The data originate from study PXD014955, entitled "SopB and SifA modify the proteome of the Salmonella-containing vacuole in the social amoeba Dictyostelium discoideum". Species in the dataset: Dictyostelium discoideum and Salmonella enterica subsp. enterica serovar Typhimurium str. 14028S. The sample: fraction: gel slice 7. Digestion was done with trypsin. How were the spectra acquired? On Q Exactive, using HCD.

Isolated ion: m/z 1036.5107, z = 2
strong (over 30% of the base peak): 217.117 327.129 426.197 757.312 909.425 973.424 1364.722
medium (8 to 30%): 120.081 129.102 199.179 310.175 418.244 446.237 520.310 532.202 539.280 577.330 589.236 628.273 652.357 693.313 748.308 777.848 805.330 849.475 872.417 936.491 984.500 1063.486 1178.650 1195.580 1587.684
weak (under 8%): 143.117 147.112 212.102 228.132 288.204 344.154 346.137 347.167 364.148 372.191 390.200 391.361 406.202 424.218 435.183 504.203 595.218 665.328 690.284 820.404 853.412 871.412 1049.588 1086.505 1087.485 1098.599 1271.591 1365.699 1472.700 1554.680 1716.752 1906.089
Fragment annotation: y1 = 147.112, y2 = 310.175, y4 = 520.310, y7 = 849.475, y8 = 936.491, y9 = 1049.588, y10 = 1178.650, y11 = 1364.722, b3 = 364.148, b4 = 435.183, b5 = 595.218, y1-H2O = 129.102, b3-H2O = 346.137, b6-H2O = 690.284, Imm-F = 120.081
Top candidate: DTFAC[Carbamidomethyl]LWELSSGK[Carbamidomethyl]PLYK (leaning)
Measured neutral mass: 2071.007 Da